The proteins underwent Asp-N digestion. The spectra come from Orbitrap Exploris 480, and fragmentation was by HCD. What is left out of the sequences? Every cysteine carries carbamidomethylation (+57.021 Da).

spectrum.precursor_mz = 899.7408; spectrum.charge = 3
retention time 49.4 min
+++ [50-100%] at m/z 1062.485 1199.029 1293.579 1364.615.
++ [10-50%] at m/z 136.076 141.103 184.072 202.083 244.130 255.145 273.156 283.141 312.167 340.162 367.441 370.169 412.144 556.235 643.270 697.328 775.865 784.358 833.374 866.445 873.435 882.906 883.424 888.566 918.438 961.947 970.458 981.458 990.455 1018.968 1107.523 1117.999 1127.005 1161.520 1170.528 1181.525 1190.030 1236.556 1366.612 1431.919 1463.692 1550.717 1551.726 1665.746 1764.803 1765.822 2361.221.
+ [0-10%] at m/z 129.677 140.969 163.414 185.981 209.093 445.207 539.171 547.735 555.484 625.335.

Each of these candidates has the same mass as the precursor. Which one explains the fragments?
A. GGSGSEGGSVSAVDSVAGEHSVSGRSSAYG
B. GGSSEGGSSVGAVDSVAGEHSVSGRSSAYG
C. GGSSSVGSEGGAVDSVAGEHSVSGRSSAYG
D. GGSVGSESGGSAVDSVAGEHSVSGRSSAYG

Answer: D

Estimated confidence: confident, 99%
Fragment matches: 697.328: y7, 784.358: y8 +S, 883.424: y9 +V, 970.458: y10 +S, 1107.523: y11 +H, 1236.556: y12 +E, 1293.579: y13 +G, 1364.615: y14 +A, 1463.692: y15 +V, 1550.717: y16 +S, 775.865: y16^2+, 1665.746: y17 +D, 833.374: y17^2+, 1764.803: y18 +V, 882.906: y18^2+, 918.438: y19^2+ +A, 961.947: y20^2+ +S, 990.455: y21^2+ +G, 1018.968: y22^2+ +G, 1062.485: y23^2+ +S, 1127.005: y24^2+ +E, 1170.528: y25^2+ +S, 1199.029: y26^2+ +G, 202.083: b3 +GGS, 445.207: b6 +VGS, 981.458: y21-H2O^2+, 1117.999: y24-H2O^2+, 1161.520: y25-H2O^2+, 1190.030: y26-H2O^2+, 184.072: b3-H2O, 283.141: b4-H2O, 340.162: b5-H2O, 556.235: b7-H2O, 643.270: b8-H2O, 244.130: internal-GSV, 136.076: imm Y, 1551.726: y16 13C